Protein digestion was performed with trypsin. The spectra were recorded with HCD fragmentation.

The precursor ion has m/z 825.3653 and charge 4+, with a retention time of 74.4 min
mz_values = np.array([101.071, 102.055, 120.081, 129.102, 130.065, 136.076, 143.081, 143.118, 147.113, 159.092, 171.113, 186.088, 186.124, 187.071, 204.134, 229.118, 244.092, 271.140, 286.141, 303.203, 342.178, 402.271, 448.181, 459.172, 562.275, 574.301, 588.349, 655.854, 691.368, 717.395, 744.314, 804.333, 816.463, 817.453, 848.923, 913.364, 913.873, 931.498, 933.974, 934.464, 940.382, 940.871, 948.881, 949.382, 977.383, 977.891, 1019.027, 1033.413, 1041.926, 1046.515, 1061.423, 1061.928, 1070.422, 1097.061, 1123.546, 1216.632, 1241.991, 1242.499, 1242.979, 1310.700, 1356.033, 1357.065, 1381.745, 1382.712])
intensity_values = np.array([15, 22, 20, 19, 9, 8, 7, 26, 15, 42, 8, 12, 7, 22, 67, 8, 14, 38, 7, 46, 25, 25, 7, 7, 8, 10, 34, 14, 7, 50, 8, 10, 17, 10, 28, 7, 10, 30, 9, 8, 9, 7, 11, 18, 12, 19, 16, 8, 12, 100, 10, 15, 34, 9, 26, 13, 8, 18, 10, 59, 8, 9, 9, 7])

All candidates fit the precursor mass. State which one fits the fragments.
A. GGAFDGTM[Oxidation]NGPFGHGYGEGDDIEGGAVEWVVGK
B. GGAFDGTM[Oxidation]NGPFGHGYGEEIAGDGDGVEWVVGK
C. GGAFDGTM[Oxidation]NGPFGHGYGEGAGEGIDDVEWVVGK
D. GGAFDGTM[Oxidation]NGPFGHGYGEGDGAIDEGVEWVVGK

C - GGAFDGTM[Oxidation]NGPFGHGYGEGAGEGIDDVEWVVGK.

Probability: 99%
Fragment assignments:
mz,ion
1046.515,y9
204.134,y2
717.395,y6
303.203,y3
159.092,Imm-W
588.349,y5
1070.422,b23++
931.498,y8
143.118,GI-CO internal
402.271,y4
102.055,Imm-E
187.071,GE internal
120.081,Imm-F
977.891,b21++ M+1
129.102,y1-H2O
949.382,b20++ M+1
1242.499,b26++ M+1
816.463,y7
1061.928,b23-NH3++
147.113,y1
244.092,GEG internal
1216.632,y11
1041.926,b22++
977.383,b21++
186.088,b3
948.881,b20++
913.873,b19++ M+1
1061.423,b23-H2O++
940.382,b20-NH3++
1033.413,b22-NH3++
1241.991,b26++
171.113,GI internal
1356.033,b28++
136.076,Imm-Y
229.118,ID internal
459.172,DDVE internal
286.141,GID internal
448.181,b5
186.124,y2-H2O
913.364,b19++